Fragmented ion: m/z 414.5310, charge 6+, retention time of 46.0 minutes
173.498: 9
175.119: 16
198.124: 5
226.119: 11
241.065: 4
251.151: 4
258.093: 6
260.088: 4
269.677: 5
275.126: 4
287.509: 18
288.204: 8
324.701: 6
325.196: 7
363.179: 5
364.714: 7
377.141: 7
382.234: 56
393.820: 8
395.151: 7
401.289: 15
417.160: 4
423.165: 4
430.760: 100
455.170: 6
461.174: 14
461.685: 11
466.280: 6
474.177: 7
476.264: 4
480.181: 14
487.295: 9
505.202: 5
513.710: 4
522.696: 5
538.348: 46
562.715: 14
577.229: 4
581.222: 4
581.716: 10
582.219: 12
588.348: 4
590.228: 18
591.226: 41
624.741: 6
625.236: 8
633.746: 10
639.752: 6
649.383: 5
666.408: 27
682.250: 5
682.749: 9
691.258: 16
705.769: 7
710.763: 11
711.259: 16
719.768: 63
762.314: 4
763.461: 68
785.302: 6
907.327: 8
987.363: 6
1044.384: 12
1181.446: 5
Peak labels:
175.119 → y1 +R
288.204 → y2 +I
401.289 → y3 +L
538.348 → y4 +H
269.677 → y4^2
666.408 → y5 +Q
763.461 → y6 +P
382.234 → y6^2
430.760 → y7^2 +P
287.509 → y7^3
466.280 → y8^2 +A
258.093 → b2 +C(+57.02)P
395.151 → b3 +H
590.228 → b9^2
393.820 → b9^3
633.746 → b10^2 +S
691.258 → b11^2 +D
461.174 → b11^3
719.768 → b12^2 +G
480.181 → b12^3
649.383 → y5-NH3
325.196 → y5-NH3^2
377.141 → b3-H2O
581.222 → b9-H2O^2
581.716 → b9-NH3^2
624.741 → b10-H2O^2
625.236 → b10-NH3^2
682.250 → b11-H2O^2
682.749 → b11-NH3^2
710.763 → b12-H2O^2
711.259 → b12-NH3^2
198.124 → internal-PQ-CO
226.119 → internal-PQ
251.151 → internal-HL
260.088 → internal-SDG
275.126 → internal-HH
363.179 → internal-PQH
476.264 → internal-PQHL
582.219 → b9-NH3^2+i
Suggested sequence: C(+57.02)PHHERC(+57.02)SDSDGLAPPQHLIR, 99%
Calculated monoisotopic mass: 2481.1390 Da
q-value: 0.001
Neutral mass: 2481.142 Da

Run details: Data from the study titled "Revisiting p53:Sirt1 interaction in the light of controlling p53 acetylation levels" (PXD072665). Sample organism: Homo sapiens. Conditions of this sample: material: recombinant acetylated p53 with Sirt1; genotype: p53 wild type (tetrameric), acetylated by p300; treatment: Sirt1 deacetylation with NAD+; time: 0 min after Sirt1 addition; extract: ArgC digest. Fragmentation = HCD.